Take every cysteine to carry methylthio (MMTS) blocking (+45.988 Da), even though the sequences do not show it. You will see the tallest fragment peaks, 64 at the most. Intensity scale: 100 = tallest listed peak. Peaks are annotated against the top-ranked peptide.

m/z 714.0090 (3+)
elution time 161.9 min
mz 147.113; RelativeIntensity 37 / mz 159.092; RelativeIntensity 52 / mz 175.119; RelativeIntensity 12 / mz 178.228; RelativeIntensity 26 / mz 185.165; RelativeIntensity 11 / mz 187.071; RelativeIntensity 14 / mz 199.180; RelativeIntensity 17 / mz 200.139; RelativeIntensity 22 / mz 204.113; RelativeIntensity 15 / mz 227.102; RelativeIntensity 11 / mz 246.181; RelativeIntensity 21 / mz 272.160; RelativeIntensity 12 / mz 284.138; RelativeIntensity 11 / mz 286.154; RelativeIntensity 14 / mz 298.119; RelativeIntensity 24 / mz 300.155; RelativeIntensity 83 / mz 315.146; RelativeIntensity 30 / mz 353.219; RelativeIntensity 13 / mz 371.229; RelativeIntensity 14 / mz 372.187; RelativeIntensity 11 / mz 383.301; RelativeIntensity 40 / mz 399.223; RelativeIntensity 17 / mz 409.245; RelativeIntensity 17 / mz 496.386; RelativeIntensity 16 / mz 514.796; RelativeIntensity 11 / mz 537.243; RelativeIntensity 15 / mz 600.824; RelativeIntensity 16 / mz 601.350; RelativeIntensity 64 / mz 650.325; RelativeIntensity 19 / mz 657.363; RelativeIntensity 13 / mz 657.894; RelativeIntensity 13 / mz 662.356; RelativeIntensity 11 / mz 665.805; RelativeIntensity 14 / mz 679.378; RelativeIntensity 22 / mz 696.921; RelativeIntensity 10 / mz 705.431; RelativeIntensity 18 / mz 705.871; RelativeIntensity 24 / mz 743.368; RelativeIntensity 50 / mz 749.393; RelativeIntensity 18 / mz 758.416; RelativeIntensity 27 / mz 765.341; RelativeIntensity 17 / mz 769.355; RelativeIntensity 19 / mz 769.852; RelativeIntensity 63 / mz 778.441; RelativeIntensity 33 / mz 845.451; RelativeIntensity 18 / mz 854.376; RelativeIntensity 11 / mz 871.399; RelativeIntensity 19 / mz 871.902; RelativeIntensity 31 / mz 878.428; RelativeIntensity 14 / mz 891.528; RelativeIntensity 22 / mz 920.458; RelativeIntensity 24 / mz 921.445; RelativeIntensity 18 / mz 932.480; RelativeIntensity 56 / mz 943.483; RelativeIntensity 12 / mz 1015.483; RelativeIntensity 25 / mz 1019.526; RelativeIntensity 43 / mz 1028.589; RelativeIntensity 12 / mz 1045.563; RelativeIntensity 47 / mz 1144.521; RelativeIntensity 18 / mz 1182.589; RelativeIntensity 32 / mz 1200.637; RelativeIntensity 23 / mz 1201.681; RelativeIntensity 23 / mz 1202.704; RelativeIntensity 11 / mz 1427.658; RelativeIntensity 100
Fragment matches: 147.113 y1 +K, 765.341 y6, 878.428 y7 +L, 1015.483 y8 +H, 1144.521 y9 +E, 665.805 y10^2 +W, 1427.658 y11 +P, 871.399 y13^2 +WQ, 187.071 b2 +AD, 300.155 b3 +L, 399.223 b4 +V, 769.355 y12-H2O^2, 769.852 y12-NH3^2, 272.160 a3, 371.229 a4, 159.092 imm W, 871.902 y13^2 iso1
Leading candidate: ADLVWQPWEHLESSWEK (99%)
PTMs: none
Chemical formula: C100H138N24O29
Precursor mass error: -0.5 ppm
Explained intensity: 35%
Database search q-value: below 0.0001
Species: Mus musculus
Precursor neutral mass: 2139.005 Da
Stretches of unproven order: A1-D2, W5-Q6, E12-E16

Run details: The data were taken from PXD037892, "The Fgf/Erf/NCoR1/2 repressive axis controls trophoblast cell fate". The material is from Mus musculus. The study asks how Fgf/Erk signalling inhibition in mouse trophoblast stem cells turns the repressor Erf into a partner of the NCoR1/2 co-repressor complex to drive differentiation. Flag-tagged Erf or Tbl1x was pulled down from nuclear extracts of PD0325901-treated cells and interactors were identified by mass spectrometry. These two runs are Tbl1x-3xFlag pull-downs after PD treatment. Sample conditions: strain: TSGFP trophoblast stem cell line; material: trophoblast stem cells; genotype: Tbl1x-3xFlag overexpression; treatment: PD0325901; dose: 3 µM; extract: anti-FLAG co-immunoprecipitation of nuclear extract, on-bead digest; method: Orbitrap Fusion Lumos. The proteins underwent trypsin digestion. Fragmentation by HCD.